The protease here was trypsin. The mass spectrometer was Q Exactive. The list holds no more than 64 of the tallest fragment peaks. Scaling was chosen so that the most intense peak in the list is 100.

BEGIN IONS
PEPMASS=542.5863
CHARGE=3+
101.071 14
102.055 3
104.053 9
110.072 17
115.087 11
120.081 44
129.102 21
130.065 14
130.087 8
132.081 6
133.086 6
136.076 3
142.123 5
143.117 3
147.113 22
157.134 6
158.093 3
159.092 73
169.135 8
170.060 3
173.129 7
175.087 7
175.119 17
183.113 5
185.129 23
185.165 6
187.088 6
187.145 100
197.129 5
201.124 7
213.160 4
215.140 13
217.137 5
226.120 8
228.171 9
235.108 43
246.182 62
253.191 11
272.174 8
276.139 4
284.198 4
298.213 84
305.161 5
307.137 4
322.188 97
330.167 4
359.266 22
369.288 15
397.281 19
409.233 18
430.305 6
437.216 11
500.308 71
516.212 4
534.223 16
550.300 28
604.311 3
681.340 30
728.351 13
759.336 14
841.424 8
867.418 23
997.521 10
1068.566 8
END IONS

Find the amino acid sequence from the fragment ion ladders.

A precursor at m/z 542.5863 with charge 3+ means a neutral mass of 1624.737 Da.

y series | from C-terminus | start H2O + H+ (19.018):
y1 175.119: +156.101 = R
y2 322.188: +147.069 = F
y3 437.216: +115.028 = D
y4 550.300: +113.084 = L/I
y5 681.340: +131.040 = M
y6 867.418: +186.078 = W
From the end of the y ladder to the whole peptide (MH+): 758.33 = a stretch that the mass alone does not identify

b-ion series, N-terminus onward, starting at 1.007 (a proton):
b2 276.139: +275.132 = a gap, perhaps F + Q, or K + M(+15.99)
b4 534.223: +258.084 = a gap consistent with E + E
b6 759.336: +225.113 = a gap, perhaps P + Q

Together the steps give <gap 275.132><gap 258.084><gap 225.113>WMLDFR, with each open stretch written as its mass. L stands for leucine or isoleucine, which have the same mass.

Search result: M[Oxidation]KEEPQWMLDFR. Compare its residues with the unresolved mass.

M[Oxidation]K accounts for the 275.132 gap (calc. 275.130).
EE accounts for the 258.084 gap (calc. 258.085).
PQ accounts for the 225.113 gap (calc. 225.111).
Peptide mass: 1624.738 Da (calculated).

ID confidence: confident, 99%
Ion assignments: 101.07 -> Imm-Q, 102.06 -> Imm-E, 104.05 -> Imm-M, 120.08 -> Imm-F, 158.09 -> y1-NH3, 159.09 -> Imm-W, 175.12 -> y1, 276.14 -> b2, 305.16 -> y2-NH3, 307.14 -> b5-H2O^2+, 322.19 -> y2, 437.22 -> y3, 516.21 -> b4-H2O, 534.22 -> b4, 550.30 -> y4, 681.34 -> y5, 759.34 -> b6, 867.42 -> y6